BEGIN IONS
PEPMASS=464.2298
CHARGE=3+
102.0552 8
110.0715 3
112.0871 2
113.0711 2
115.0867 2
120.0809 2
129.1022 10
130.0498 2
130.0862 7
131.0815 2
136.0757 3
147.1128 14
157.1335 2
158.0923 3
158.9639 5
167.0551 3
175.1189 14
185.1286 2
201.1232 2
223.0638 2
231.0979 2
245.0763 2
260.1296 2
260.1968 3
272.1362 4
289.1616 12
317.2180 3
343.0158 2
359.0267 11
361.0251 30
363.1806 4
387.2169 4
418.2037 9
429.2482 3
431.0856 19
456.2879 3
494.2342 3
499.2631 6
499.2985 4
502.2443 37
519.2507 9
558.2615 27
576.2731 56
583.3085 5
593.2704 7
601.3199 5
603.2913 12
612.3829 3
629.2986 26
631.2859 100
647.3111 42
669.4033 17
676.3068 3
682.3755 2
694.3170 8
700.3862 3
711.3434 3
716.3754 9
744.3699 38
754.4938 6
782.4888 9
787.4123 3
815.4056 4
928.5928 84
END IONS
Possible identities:
1) RVMDELAGTENR (near certain)
Modifications: none
Elemental formula: C55H95N19O21S
Calculated mass: 1389.6671 Da
Backbone bonds with an ion: 9 of 11
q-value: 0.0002
Stretches of unproven order: R1-M3
Assignments: 175.1189 [y1]; 289.1616 [y2]; 418.2037 [y3]; 519.2507 [y4]; 260.1296 [y4++]; 576.2731 [y5]; 647.3111 [y6]; 387.2169 [b3]; 502.2443 [b4]; 631.2859 [b5]; 744.3699 [b6]; 815.4056 [b7]; 158.0923 [y1-NH3]; 272.1362 [y2-NH3]; 558.2615 [y5-H2O]; 629.2986 [y6-H2O]; 120.0809 [b2-NH3++]; 603.2913 [a5]; 716.3754 [a6]; 787.4123 [a7]; 157.1335 [int(LA-CO)]; 185.1286 [int(LA)]; 231.0979 [int(TE)]; 245.0763 [int(DE)]; 102.0552 [imm. E]; 112.0871 [imm. R-NH3]

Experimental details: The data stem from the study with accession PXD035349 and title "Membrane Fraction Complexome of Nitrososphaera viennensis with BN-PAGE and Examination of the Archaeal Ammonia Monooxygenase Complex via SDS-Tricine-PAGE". Origin (species): Nitrososphaera viennensis EN76. Recorded for this sample: strain: EN76; material: membrane fraction; medium: freshwater medium with ammonium chloride and pyruvate; setting: continuous bioreactor culture; extract: n-dodecyl-beta-D-maltoside solubilised membrane proteins, gel bands. Enzyme used for proteolysis: trypsin. Run on Q Exactive HF. These are deconvoluted peaks, so an ion of higher charge, the precursor included, can appear at its 1+ m/z.